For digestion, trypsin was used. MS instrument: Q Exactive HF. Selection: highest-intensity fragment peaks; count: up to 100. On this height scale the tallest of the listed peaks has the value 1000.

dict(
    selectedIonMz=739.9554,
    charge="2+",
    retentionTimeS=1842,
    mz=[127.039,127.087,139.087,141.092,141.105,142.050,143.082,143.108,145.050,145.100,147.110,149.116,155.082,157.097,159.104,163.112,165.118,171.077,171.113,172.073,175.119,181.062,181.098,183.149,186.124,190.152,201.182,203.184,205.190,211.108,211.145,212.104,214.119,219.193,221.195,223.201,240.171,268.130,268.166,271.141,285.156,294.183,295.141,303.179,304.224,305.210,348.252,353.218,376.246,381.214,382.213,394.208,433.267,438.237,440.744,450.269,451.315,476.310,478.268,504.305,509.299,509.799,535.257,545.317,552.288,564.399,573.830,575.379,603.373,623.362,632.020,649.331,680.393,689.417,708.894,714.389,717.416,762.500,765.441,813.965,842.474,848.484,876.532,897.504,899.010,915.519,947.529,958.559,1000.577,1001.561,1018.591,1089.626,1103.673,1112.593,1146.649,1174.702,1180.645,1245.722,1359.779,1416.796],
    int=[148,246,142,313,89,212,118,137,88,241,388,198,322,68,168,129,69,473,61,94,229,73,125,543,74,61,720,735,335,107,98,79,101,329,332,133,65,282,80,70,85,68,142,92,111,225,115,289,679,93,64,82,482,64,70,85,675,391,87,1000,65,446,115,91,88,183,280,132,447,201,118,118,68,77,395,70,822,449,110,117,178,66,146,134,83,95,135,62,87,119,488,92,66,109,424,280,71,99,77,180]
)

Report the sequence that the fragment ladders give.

The neutral mass calculated from the precursor m/z 739.9554 and charge 2+ is 1477.896 Da.

Reading from the C-terminal end, the y series starts at water plus a proton (19.018):
y1 451.315: +432.297 = K(+304.21)
y2 564.399: +113.084 = L/I
y4 762.500: +198.101 = a gap (could be P + T, in either order)
y5 876.532: +114.032 = N
y ion 1103.673: +227.141 = a gap (could be A + R, or L/I + N, or Q + V, in either order)
What remains between the final y ion and the whole peptide (MH+)? 375.23 = A with the terminal +304.21

b series read N-terminus first; origin at a proton (1.007):
b1 376.246: +375.239 = A with the terminal +304.21
b2 433.267: +57.021 = G
b3 504.305: +71.038 = A
b4 603.373: +99.068 = V
b5 717.416: +114.043 = N
b7 915.519: +198.103 = a gap (could be P + T, in either order)
MH+ less water exceeds the last b ion by 545.37, corresponding to a gap (could be K(+304.21) + L/I, in either order)

So far the sequence reads [iTRAQ8plex]-AGAVN[gap 198.103]LK[iTRAQ8plex], with masses in place of the unread parts. Each L may be isoleucine.

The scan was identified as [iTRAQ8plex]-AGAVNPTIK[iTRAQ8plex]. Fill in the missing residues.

PT weighs 198.100, for the gap of 198.103.
Calculated mass 1477.908 Da; observed 1477.896 Da.

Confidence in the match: very high
Peak annotations: internal-AVN = 285.156, whole tag = 305.210, a1 = 348.252, b1 = 376.246, b2 = 433.267, y1 = 451.315, a3 = 476.310, b3 = 504.305, y2 = 564.399, a4 = 575.379, b4 = 603.373, a5 = 689.417, b5 = 717.416, y4 = 762.500, y5 = 876.532, b7-18 = 897.504, b7 = 915.519, y8 = 1103.673